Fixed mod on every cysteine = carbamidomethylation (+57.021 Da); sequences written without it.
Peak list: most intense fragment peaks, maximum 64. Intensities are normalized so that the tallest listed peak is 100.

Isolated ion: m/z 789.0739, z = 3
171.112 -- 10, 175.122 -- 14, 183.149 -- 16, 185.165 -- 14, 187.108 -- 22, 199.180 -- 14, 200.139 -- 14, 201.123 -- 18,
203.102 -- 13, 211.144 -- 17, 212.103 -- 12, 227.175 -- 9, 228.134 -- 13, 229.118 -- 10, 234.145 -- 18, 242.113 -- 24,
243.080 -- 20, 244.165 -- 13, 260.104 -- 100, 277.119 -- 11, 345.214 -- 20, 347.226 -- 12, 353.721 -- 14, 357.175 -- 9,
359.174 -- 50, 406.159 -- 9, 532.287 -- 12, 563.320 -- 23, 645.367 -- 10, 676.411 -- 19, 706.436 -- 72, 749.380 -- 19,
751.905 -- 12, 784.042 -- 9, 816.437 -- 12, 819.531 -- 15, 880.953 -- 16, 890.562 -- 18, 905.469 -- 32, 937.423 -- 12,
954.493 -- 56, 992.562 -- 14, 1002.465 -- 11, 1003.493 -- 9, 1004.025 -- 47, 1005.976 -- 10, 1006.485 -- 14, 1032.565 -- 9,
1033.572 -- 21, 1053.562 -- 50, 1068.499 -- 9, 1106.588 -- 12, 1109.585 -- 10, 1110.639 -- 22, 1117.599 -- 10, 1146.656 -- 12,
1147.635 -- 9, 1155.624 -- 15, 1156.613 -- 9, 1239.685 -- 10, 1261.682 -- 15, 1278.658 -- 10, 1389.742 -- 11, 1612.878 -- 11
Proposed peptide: MQVVFEELQDLKGVWSELSK
P(correct): 99%
Close rivals: none close
Modifications: none | Elemental formula: C107H169N25O33S | Calculated monoisotopic mass: 2364.2035 Da | Mass error: -1.5 ppm | Share of listed intensity explained: 51% | Backbone bonds with an ion: 15 of 19 | Observed mass: 2364.200 Da
Assignments: QV-CO internal 200.139, LS internal 201.123, QV internal 228.134, DL internal 229.118, y2 234.145, b2-NH3 243.080, b2 260.104, FE internal 277.119, y3 347.226, LQD internal 357.175, b3 359.174, FEE internal 406.159, y6 749.380, y13(2+) 751.905, y14(2+) 816.437, y15(2+) 880.953, y8 905.469, y16(2+) 954.493, y17(2+) 1004.025, y9 1033.572, y18(2+) 1053.562, y19(2+) 1117.599, y10 1146.656, y11 1261.682, y12 1389.742

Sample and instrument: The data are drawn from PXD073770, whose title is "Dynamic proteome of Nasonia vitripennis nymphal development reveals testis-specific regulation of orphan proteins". Origin (species): Nasonia vitripennis. Tissues crushed in liquid nitrogen, lysed in PBS with 0.1% SDS and protease inhibitors; 15 µg short-run SDS-PAGE, single band in-gel reduced, alkylated, trypsin-digested; label-free nanoLC-MS/MS on Q Exactive HF. The proteins had been digested by trypsin. Instrument: Q Exactive HF.